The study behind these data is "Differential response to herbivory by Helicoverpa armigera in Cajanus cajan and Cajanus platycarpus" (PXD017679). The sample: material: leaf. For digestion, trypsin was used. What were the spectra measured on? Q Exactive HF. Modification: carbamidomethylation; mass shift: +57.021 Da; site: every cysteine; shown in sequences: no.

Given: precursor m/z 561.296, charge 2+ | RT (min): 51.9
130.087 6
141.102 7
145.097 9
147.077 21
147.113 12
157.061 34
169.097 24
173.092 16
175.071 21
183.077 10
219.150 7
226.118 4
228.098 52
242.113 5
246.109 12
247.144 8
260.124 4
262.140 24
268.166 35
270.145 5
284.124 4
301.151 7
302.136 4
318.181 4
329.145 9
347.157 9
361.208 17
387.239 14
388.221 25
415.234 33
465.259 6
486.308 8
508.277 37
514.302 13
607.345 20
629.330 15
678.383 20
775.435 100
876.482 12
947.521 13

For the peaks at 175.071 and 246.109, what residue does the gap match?
Gap of 71.038 observed, consistent with residue mass 71.037 for alanine (A).

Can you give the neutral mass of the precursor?
Computed: 1120.577 Da. Method: (m/z − 1.00728) × 2.

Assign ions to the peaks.
130.087 y1-NH3; 141.102 int(PA-CO); 145.097 int(AT-CO); 147.077 a2; 147.113 y1; 157.061 b2-H2O; 169.097 int(PA); 173.092 int(AT); 175.071 b2; 219.150 int(VF-CO); 228.098 b3-H2O; 242.113 int(SAT-H2O); 246.109 b3; 247.144 int(VF); 260.124 int(SAT); 262.140 y2; 268.166 int(PAV); 270.145 int(ATP); 318.181 int(AVF); 329.145 b4-H2O; 347.157 b4; 361.208 y3; 388.221 y7²⁺; 415.234 int(PAVF); 465.259 y9-H2O²⁺; 508.277 y4; 514.302 int(PAVFV); 607.345 y5; 629.330 int(PAVFVD); 678.383 y6; 775.435 y7; 876.482 y8; 947.521 y9

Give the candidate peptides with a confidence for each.
SSATPAVFVDK
Match probability: 0.99

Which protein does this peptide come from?
Succinate--CoA ligase [ADP-forming] subunit alpha, mitochondrial (KK1_010670, A0A151TWL7), residues 23 to 33.